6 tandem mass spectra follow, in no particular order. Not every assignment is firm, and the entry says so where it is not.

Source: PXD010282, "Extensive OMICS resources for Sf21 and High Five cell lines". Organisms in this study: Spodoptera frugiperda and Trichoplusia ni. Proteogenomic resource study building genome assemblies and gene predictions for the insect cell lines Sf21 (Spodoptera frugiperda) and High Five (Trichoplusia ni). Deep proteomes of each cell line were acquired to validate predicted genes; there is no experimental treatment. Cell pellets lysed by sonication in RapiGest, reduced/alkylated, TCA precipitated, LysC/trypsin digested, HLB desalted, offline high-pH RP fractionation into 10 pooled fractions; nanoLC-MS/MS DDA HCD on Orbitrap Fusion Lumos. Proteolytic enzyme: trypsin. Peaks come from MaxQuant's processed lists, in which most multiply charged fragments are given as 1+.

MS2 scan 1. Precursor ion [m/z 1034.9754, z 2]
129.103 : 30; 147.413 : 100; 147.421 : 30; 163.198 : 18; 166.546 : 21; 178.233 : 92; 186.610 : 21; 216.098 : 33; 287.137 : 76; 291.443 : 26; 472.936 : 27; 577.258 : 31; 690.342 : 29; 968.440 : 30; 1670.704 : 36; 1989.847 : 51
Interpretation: QSALTAEDQGYNTLNDSNK, probability 0.60 or anything else, probability 0.40
Fragment ions:
* 577.26 = y5
* 690.34 = y6
* 216.10 = b2
* 287.14 = b3
* 129.10 = y1-H2O

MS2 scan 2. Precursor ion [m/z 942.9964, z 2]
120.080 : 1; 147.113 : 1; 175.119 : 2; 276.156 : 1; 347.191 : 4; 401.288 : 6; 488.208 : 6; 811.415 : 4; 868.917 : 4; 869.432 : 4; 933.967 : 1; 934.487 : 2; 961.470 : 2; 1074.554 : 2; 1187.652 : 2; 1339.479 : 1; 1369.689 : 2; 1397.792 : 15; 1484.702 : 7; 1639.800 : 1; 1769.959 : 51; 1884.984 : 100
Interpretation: DTRDPILLQMGEDILR, probability 0.99
Fragment ions:
* 175.12 = y1
* 401.29 = y3
* 961.47 = y8
* 1074.55 = y9
* 1187.65 = y10
* 1397.79 = y12
* 1769.96 = y15
* 488.21 = b4
* 811.42 = b7
* 1369.69 = b12
* 1484.70 = b13
* 934.49 = parent-NH3^2
* 1884.98 = parent

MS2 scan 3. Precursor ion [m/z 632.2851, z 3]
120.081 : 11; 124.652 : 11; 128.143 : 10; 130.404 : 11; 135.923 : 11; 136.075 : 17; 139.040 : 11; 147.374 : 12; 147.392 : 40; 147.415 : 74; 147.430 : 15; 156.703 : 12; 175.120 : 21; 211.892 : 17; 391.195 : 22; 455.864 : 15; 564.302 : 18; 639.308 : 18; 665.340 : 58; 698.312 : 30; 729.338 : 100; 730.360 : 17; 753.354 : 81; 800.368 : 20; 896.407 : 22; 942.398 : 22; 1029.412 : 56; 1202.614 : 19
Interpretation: THLSAENLSEDSGYSER, probability 0.90
Fragment ions:
* 175.12 = y1
* 391.20 = y3
* 698.31 = y6
* 1029.41 = y9
* 639.31 = b6
* 753.35 = b7
* 136.08 = Imm-Y

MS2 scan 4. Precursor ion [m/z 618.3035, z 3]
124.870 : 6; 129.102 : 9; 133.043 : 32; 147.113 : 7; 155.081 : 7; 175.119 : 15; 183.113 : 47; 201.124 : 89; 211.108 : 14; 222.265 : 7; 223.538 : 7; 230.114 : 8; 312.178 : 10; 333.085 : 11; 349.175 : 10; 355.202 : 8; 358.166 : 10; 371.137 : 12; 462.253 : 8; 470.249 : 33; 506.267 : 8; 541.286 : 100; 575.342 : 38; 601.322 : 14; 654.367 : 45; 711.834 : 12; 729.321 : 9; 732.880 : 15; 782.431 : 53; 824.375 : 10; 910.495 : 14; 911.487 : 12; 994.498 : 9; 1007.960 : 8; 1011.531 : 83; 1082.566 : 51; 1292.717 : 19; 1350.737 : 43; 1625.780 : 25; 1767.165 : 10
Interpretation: EVC(cam)DGPLATQQLAGTHR, probability 0.99
Fragment ions:
* 175.12 = y1
* 312.18 = y2
* 470.25 = y4
* 541.29 = y5
* 654.37 = y6
* 782.43 = y7
* 910.50 = y8
* 1011.53 = y9
* 506.27 = y9^2
* 1082.57 = y10
* 1292.72 = y12
* 732.88 = y14^2
* 994.50 = y9-NH3
* 211.11 = b2-H2O
* 371.14 = b3-H2O
* 824.38 = b8-H2O
* 201.12 = a2
* 155.08 = internal GP
* 230.11 = internal TQ
* 333.09 = internal C(cam)DG
* 133.04 = Imm-C(cam)

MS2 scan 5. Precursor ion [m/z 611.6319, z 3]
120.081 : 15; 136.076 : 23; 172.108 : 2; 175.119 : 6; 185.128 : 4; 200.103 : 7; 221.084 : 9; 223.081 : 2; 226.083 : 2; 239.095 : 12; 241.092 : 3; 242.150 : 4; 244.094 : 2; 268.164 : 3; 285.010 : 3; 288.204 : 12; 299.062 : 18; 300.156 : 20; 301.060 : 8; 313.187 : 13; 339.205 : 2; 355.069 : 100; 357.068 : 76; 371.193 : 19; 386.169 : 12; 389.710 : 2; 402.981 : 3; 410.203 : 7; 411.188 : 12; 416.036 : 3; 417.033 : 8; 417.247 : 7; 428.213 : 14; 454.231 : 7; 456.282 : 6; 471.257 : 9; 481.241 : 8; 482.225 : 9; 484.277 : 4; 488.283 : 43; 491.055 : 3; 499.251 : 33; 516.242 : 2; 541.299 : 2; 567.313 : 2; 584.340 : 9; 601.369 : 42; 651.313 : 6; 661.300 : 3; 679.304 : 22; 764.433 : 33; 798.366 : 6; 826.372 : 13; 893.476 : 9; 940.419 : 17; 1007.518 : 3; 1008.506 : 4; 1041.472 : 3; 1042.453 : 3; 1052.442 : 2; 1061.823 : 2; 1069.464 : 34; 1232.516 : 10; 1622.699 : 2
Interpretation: ERETYFNEYLAELR, probability 0.99
Fragment ions:
* 175.12 = y1
* 288.20 = y2
* 417.25 = y3
* 488.28 = y4
* 601.37 = y5
* 764.43 = y6
* 893.48 = y7
* 1007.52 = y8
* 516.24 = b4
* 679.30 = b5
* 826.37 = b6
* 940.42 = b7
* 1069.46 = b8
* 1232.52 = b9
* 471.26 = y4-NH3
* 584.34 = y5-NH3
* 661.30 = b5-H2O
* 1052.44 = b8-NH3
* 651.31 = a5
* 1041.47 = a8
* 185.13 = internal LA
* 226.08 = internal NE-H2O
* 244.09 = internal NE
* 120.08 = Imm-F
* 136.08 = Imm-Y

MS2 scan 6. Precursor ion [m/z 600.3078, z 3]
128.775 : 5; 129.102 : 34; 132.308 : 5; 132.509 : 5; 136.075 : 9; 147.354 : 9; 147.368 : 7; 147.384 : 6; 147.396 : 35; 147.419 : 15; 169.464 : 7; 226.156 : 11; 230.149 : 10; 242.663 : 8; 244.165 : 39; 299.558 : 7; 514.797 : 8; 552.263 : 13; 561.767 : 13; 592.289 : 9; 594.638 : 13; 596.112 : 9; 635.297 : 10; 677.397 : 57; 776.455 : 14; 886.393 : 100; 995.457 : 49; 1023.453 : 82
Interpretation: ARADIEDDHVFGTKPK, probability 0.90
Fragment ions:
* 244.17 = y2
* 677.40 = y6
* 776.46 = y7
* 886.39 = b8
* 1023.45 = b9
* 561.77 = b10^2
* 635.30 = b11^2
* 129.10 = y1-H2O
* 226.16 = y2-H2O
* 995.46 = a9
* 594.64 = parent-NH3^3
* 230.15 = internal TK